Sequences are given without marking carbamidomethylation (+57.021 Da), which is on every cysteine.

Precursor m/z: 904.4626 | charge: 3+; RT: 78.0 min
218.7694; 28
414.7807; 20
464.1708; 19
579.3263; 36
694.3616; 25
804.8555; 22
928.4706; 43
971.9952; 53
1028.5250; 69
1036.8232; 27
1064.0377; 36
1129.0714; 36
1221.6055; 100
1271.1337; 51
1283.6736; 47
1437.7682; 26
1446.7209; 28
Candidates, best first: {"AVVGEEALSSEDKLSLEFLDKFER": 0.90}
Mods: none
Molecular formula: C120H191N29O42
From protein: Vacuolar proton pump subunit B (ASPBRDRAFT_412521, A0A1L9UY17)
Residues whose order the peaks leave open: A1-V2, G4-E6, S10-L14, S15-L19, K21-R24
Peak assignments: 1221.6055 -> y21++ | 1028.5250 -> y17++ | 971.9952 -> y16++ | 1271.1337 -> y22++ | 1283.6736 -> y10 | 928.4706 -> y15++ | 579.3263 -> y4 | 1064.0377 -> y18++ | 694.3616 -> y5

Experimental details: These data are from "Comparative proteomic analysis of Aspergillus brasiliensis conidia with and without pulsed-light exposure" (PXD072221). Source organism: Aspergillus brasiliensis CBS 101740. Sample conditions: strain: CBS 101740; material: conidia; treatment: pulsed light; dose: 1.24 J/cm2. The digestion used trypsin. The instrument in this experiment was Q Exactive HF.